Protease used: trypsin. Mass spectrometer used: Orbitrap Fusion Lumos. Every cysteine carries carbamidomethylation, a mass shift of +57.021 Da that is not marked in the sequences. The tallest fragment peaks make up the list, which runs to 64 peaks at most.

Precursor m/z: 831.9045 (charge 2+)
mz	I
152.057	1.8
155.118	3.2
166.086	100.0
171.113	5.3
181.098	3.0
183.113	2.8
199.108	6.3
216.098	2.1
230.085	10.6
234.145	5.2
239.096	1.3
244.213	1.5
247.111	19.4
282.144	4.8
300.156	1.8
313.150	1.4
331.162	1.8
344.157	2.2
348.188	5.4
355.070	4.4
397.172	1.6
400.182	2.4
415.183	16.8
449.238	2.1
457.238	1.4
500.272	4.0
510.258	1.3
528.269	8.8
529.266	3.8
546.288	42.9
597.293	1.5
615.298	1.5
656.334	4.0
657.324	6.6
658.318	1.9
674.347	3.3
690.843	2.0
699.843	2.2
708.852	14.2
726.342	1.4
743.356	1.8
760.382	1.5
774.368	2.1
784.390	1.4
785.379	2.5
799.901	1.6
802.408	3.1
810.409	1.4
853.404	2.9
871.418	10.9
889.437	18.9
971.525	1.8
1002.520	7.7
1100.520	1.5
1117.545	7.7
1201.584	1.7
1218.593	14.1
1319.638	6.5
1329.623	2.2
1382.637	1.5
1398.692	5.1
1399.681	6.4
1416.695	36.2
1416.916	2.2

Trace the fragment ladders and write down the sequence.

The precursor ion at m/z 831.9045 carries charge 2+, so its neutral mass is 1661.794 Da.

y ions in order from the C-terminus, measured from water plus a proton (19.018):
y2 234.145: +215.127 = a gap, perhaps K + S
y3 348.188: +114.043 = N
y4 449.238: +101.050 = T
y5 546.288: +97.050 = P
y6 674.347: +128.059 = Q
y7 802.408: +128.061 = Q
y8 889.437: +87.029 = S
y9 1002.520: +113.083 = L/I
y10 1117.545: +115.025 = D
y11 1218.593: +101.048 = T
y12 1319.638: +101.045 = T
y13 1416.695: +97.057 = P
From the end of the y ladder to the whole peptide (MH+): 246.11 = a gap, perhaps M(+15.99) + V

Series: b; read from: N-terminus; start: a proton (1.007):
b2 247.111: +246.104 = a gap, perhaps M(+15.99) + V
b 774.368: +527.257 = an open gap

Putting the steps together: (246.104 Da)PTTDLSQQPTN(215.127 Da). This is not a full sequence. L is written for L/I.

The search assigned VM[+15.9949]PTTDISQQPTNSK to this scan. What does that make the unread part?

Gap 246.104 -> VM[+15.9949] (246.104)
Gap 215.127 -> SK (215.127)
Peptide mass: 1661.793 Da (calculated).

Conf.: 99%
Peak annotations: y2 +SK (234.145), y3 +N (348.188), y4 +T (449.238), y5 +P (546.288), y6 +Q (674.347), y7 +Q (802.408), y8 +S (889.437), y9 +I (1002.520), y10 +D (1117.545), y11 +T (1218.593), y12 +T (1319.638), y13 +P (1416.695), y13 2+ (708.852), b2 +VM[+15.9949] (247.111), b7 (774.368), y3-NH3 (331.162), y5-NH3 (529.266), y6-H2O (656.334), y6-NH3 (657.324), y7-H2O (784.390), y7-NH3 (785.379), y10-NH3 (1100.520), y13-H2O (1398.692), y13-NH3 (1399.681), y13-H2O 2+ (699.843), b2-CH4SO (183.113), p-CH4SO 2+ (799.901), int PT-CO (171.113), int PT-H2O (181.098), int PT (199.108), int SQ (216.098), int PTT-H2O (282.144), int PTT (300.156), int PTN (313.150), int SQQ (344.157), int PTNS (400.182), int PTTD (415.183), int ISQQ (457.238), int PTTDI (528.269), int PTTDIS (615.298)